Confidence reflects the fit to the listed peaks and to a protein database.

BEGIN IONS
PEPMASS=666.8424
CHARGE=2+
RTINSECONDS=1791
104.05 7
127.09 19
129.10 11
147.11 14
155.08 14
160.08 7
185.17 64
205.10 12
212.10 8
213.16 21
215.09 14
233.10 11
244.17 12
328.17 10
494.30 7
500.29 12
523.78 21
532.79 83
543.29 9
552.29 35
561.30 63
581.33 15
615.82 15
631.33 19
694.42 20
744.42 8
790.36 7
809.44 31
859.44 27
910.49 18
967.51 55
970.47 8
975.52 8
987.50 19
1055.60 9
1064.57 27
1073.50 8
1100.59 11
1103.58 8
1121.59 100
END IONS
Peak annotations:
859.44,y8
631.33,y6
987.50,y9
215.09,b2-18
147.11,y1
500.29,y5
205.10,a2
244.17,y2
129.10,y1-18
233.10,b2
1100.59,y10
328.17,b3-18
970.47,y9-17
744.42,y7
104.05,imm M
Likeliest peptide: MTLQDIMAANPK - secure
Mods: none
Precursor mass error: +9.4 ppm
Cleavages seen: 8 of 11
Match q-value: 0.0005
Protein match: Sulfite reductase (NADPH) (DEACI_1836, A0A8S0VWS6)
Residues: 7-18
Species: Acididesulfobacillus acetoxydans
Observed mass: 1331.670 Da
Specificity: one end was not made by the enzyme

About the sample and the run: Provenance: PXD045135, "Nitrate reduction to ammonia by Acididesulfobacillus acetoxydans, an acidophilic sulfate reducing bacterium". The sample analysed here came from Acididesulfobacillus acetoxydans. Sample details: strain: DSM 29876; material: cells; medium: anoxic basal medium with glycerol and yeast extract; time: mid-exponential phase; treatment: nitrate as electron acceptor (20 mM nitrate). The digesting enzyme was trypsin. For these measurements the instrument was Orbitrap Exploris 480 and fragmentation was done by HCD.